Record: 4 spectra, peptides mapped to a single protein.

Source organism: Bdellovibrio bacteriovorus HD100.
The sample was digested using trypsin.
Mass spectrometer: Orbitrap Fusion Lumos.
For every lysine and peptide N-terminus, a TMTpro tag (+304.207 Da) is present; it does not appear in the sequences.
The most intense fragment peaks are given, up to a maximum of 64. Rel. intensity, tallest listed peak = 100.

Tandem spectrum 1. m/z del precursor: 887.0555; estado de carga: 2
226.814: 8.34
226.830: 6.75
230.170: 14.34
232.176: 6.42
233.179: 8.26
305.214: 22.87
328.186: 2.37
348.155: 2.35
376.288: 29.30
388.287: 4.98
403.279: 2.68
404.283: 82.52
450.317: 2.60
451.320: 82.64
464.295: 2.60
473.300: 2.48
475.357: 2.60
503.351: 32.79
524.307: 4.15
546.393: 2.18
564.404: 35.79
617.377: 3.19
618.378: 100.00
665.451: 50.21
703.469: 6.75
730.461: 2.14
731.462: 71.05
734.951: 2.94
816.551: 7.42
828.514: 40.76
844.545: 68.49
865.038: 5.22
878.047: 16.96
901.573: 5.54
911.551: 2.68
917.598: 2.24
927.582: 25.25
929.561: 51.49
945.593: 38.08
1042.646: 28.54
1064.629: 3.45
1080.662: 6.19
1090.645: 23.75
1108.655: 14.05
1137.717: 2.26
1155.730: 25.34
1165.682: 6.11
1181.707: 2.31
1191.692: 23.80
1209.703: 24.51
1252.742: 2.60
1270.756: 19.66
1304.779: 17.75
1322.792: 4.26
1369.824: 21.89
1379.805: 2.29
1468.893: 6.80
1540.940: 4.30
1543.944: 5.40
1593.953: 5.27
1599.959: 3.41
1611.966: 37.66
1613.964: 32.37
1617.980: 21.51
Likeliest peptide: VVDLLTYTIK (prob. 99%)
Annotation: b3 = 618.378, y1 = 451.320, b1 = 404.283, b4 = 731.462, b5 = 844.545, y5 = 929.561, y3 = 665.451, y4 = 828.514, b6 = 945.593, y2 = 564.404, b2 = 503.351, a1 = 376.288, y6 = 1042.646, y7 = 1155.730, b6-H2O = 927.582, b8 = 1209.703, b8-H2O = 1191.692, b7-H2O = 1090.645, whole tag = 305.214, y9 = 1369.824, y8 = 1270.756, b9-H2O = 1304.779, precursor-H2O++ = 878.047, b7 = 1108.655, a5 = 816.551, a4 = 703.469, a7 = 1080.662, b9 = 1322.792, y5-H2O = 911.551, a2 = 475.357, y8-H2O = 1252.742, internal-VDL = 328.186, a8 = 1181.707, y7-H2O = 1137.717, a6 = 917.598, y2-H2O = 546.393

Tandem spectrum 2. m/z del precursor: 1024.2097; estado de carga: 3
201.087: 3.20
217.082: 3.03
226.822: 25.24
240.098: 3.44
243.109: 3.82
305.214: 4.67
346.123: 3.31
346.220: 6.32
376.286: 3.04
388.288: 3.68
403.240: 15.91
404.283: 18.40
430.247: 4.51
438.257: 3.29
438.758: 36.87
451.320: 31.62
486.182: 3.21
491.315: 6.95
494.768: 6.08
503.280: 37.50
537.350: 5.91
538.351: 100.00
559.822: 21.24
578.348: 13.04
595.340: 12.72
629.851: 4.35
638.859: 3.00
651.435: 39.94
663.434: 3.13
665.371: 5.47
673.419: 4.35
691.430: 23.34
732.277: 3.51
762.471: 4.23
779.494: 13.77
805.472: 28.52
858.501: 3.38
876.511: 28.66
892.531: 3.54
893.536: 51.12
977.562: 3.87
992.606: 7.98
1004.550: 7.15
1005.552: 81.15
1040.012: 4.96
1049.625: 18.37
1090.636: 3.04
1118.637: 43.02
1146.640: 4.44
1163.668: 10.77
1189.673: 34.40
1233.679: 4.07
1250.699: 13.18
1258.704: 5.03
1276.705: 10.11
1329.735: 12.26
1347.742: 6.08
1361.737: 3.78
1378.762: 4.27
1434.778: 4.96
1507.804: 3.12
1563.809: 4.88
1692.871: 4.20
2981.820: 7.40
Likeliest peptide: VSSLNAEIASASEEQSNGVNQISK (prob. 99%)
Annotation: y2 = 538.351, b7 = 1005.552, y5 = 893.536, b8 = 1118.637, y3 = 651.435, y5-NH3++ = 438.758, b9 = 1189.673, y1 = 451.320, b6 = 876.511, b5 = 805.472, b4 = 691.430, b1 = 404.283, y7 = 1049.625, y4 = 779.494, y9 = 1250.699, b3 = 578.348, b11-H2O = 1329.735, y8 = 1163.668, b10 = 1276.705, y6 = 992.606, b2 = 491.315, b11 = 1347.742, b10-H2O = 1258.704, b12 = 1434.778, b13 = 1563.809, whole tag = 305.214, y8-NH3 = 1146.640, b4-H2O = 673.419, y10 = 1378.762, y4-NH3 = 762.471, b14 = 1692.871, y9-NH3 = 1233.679, a7 = 977.562, internal-NQ = 243.109, y10-NH3 = 1361.737, b6-H2O = 858.501, internal-SEE = 346.123, internal-AE = 201.087, a4 = 663.434, y11 = 1507.804, a1 = 376.286, a8 = 1090.636, internal-SE = 217.082

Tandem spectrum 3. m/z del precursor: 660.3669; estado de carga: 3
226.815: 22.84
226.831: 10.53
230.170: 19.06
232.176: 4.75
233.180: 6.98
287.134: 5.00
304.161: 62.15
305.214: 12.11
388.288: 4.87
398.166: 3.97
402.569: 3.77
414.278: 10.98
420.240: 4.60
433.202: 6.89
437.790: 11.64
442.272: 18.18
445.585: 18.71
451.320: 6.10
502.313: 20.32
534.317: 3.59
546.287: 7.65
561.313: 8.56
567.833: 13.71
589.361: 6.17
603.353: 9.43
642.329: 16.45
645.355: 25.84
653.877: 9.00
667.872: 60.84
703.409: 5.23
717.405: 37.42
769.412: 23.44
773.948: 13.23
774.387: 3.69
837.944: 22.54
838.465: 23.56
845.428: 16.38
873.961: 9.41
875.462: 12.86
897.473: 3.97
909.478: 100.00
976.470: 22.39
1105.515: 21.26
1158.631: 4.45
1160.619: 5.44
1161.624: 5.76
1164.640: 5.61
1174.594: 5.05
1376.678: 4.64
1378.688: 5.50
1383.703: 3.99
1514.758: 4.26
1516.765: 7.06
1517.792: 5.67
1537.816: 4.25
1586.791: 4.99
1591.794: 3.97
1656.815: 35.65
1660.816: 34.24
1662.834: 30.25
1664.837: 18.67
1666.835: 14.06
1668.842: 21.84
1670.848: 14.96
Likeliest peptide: HKEMAEVLEER (prob. 99%)
Annotation: y2 = 304.161, b6++ = 667.872, b7++ = 717.405, y5 = 645.355, b9++ = 838.465, y10++ = 769.412, y8 = 976.470, y9 = 1105.515, b3++ = 502.313, b1 = 442.272, y7 = 845.428, b4++ = 567.833, b8++ = 773.948, whole tag = 305.214, b2++ = 437.790, a1 = 414.278, b5++ = 603.353, y4 = 546.287, y3 = 433.202, y2-NH3 = 287.134, y10 = 1537.816

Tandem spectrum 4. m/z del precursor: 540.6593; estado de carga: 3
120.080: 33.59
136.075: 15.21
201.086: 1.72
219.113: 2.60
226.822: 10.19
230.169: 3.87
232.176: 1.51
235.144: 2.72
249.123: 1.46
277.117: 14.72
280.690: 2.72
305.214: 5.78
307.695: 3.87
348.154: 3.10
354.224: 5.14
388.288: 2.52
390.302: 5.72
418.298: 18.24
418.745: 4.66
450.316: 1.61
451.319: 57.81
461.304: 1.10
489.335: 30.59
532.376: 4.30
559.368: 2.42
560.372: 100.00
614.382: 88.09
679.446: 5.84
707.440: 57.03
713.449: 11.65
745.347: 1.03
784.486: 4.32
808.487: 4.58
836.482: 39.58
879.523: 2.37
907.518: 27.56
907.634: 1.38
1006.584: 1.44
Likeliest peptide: IAAFEAVYK (prob. 99%)
Annotation: b3 = 560.372, y2 = 614.382, y1 = 451.319, b4 = 707.440, b5 = 836.482, Imm-F = 120.080, b2 = 489.335, b6 = 907.518, b1 = 418.298, Imm-Y = 136.075, internal-FE = 277.117, y3 = 713.449, a4 = 679.446, whole tag = 305.214, a1 = 390.302, a5 = 808.487, y4 = 784.486, a3 = 532.376, y2++ = 307.695, internal-AFE = 348.154, internal-AF = 219.113, a6 = 879.523, internal-EA = 201.086, internal-FE-CO = 249.123, b7 = 1006.584

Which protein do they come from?
Putative methyl accepting chemotaxis protein (Bd1340, Q6MNB9).

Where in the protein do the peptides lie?
HKEMAEVLEER (91-101), IAAFEAVYK (113-121), VSSLNAEIASASEEQSNGVNQISK (405-428), VVDLLTYTIK (464-473).

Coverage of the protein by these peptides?
The covered part amounts to 54 of 531 residues (10%).